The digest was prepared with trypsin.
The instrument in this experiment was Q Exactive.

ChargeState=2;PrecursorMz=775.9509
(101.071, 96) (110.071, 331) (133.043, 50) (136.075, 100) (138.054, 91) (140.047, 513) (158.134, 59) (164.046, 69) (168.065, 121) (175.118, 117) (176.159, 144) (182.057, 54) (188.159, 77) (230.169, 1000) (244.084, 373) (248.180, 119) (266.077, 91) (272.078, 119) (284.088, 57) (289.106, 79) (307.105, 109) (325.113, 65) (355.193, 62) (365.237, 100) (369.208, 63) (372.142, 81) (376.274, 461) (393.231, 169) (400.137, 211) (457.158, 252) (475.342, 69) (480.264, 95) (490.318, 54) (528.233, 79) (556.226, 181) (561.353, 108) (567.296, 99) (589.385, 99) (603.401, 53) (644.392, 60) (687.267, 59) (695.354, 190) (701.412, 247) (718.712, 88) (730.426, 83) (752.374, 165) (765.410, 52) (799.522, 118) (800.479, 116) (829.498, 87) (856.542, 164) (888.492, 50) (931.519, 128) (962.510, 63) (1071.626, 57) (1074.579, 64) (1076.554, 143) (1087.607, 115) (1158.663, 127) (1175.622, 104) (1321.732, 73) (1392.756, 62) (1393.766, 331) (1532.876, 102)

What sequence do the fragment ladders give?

Neutral precursor mass: 1549.887 Da, from m/z 775.9509 at charge 2+.

y ions: C-terminus first, starting mass water plus a proton (19.018):
y1 376.274: +357.256 = K(+229.16)
y2 475.342: +99.068 = V
y3 589.385: +114.043 = N
y5 799.522: +210.137 = a gap that may be L/I + P (this step gives no order)
y6 856.542: +57.020 = G
y8 1071.626: +215.084 = a gap that may be N + T, or Q + S (this step gives no order)
y9 1158.663: +87.037 = S
From the last y ion to the intact peptide (MH+): 392.23 = Y with the terminal +229.16

b ladder as read from the N-terminus, with a proton (1.007) as the base:
b1 393.231: +392.224 = Y with the terminal +229.16
b2 480.264: +87.033 = S
b3 567.296: +87.032 = S
b4 695.354: +128.058 = Q
b5 752.374: +57.020 = G
b7 962.510: +210.136 = a gap that may be L/I + P (this step gives no order)
b8 1076.554: +114.044 = N
b9 1175.622: +99.068 = V
Between the last b ion and the whole peptide (MH+ - H2O): 357.26 = K(+229.16)

These steps get as far as [TMT6plex]-YSSQG[210.136]NVK[TMT6plex], leaving the gaps open.

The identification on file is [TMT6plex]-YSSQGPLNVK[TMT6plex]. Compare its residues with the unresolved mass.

PL weighs 210.137, for the gap of 210.136.
The peptide's calculated mass is 1549.887 Da.

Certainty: 99%
Identified fragments:
  376.274 y1
  475.342 y2
  589.385 y3
  799.522 y5
  856.542 y6
  1071.626 y8
  1158.663 y9
  393.231 b1
  480.264 b2
  567.296 b3
  695.354 b4
  752.374 b5
  962.510 b7
  1076.554 b8
  1175.622 b9
  365.237 a1
  101.071 imm(Q)
  136.075 imm(Y)
  230.169 cleaved tag